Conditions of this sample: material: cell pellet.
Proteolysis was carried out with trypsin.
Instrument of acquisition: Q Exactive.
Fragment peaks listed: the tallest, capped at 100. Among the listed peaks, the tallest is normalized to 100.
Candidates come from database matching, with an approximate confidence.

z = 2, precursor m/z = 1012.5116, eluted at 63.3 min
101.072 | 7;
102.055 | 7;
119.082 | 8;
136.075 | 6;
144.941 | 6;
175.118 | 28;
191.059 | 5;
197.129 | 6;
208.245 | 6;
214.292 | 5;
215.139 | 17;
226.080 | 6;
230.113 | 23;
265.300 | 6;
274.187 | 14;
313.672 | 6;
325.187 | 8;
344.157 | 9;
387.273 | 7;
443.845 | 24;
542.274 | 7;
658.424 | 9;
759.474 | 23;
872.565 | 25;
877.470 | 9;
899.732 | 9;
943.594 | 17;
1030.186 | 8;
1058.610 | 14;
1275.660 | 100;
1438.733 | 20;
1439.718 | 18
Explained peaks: 175.118 (y1 +R), 274.187 (y2 +V), 387.273 (y3 +L), 658.424 (y6 +ASI), 759.474 (y7 +T), 872.565 (y8 +L), 943.594 (y9 +A), 1058.610 (y10 +D), 1275.660 (y12 +GC[+57.0215]), 1438.733 (y13 +Y), 102.055 (a1), 215.139 (a2), 230.113 (int(TQ)), 344.157 (int(TQN)), 101.072 (imm Q), 136.075 (imm Y)
Top candidate: ELTQNYGC[+57.0215]DALTASILVR [0.99]
Modified residues: carbamidomethylation on C8; Calculated monoisotopic mass: 2023.0044 Da; Precursor error: +2.1 ppm; Explained intensity: 70%; Backbone bonds with an ion: 10 of 17; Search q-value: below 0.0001; Neutral mass: 2023.009 Da; Residues whose order the peaks leave open: E1-N5, G7-C8, A13-I15